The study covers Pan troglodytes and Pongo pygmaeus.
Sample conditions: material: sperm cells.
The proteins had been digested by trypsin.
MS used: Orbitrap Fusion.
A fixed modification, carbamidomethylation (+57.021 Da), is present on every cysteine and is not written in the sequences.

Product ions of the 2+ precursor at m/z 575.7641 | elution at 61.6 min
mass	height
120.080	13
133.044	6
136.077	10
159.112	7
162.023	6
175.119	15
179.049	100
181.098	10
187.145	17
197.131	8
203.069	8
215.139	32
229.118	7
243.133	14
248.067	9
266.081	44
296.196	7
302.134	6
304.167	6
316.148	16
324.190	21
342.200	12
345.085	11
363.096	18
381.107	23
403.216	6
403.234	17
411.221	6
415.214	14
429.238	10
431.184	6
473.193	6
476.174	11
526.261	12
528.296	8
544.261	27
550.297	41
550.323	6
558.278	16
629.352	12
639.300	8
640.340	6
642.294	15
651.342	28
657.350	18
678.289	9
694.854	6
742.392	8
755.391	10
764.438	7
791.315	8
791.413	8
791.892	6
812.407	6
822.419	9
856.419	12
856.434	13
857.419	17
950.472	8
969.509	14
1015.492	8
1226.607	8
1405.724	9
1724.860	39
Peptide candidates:
* EIVSDLIDSC: 99%
PTMs: only the fixed ones; Calculated mass: 1149.5224 Da; Precursor mass error: -7.6 ppm; Intensity explained: 46%; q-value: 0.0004; Stretches of unproven order: E1-I2
Fragment assignments: 179.049 [y1]; 266.081 [y2]; 381.107 [y3]; 243.133 [b2]; 342.200 [b3]; 429.238 [b4]; 544.261 [b5]; 657.350 [b6]; 248.067 [y2-H2O]; 363.096 [y3-H2O]; 476.174 [y4-H2O]; 791.315 [y7-H2O]; 324.190 [b3-H2O]; 411.221 [b4-H2O]; 526.261 [b5-H2O]; 215.139 [a2]; 629.352 [a6]; 203.069 [int. SD]; 229.118 [int. DL]; 302.134 [int. VSD]; 316.148 [int. SDL]; 133.044 [immonium C(cam)]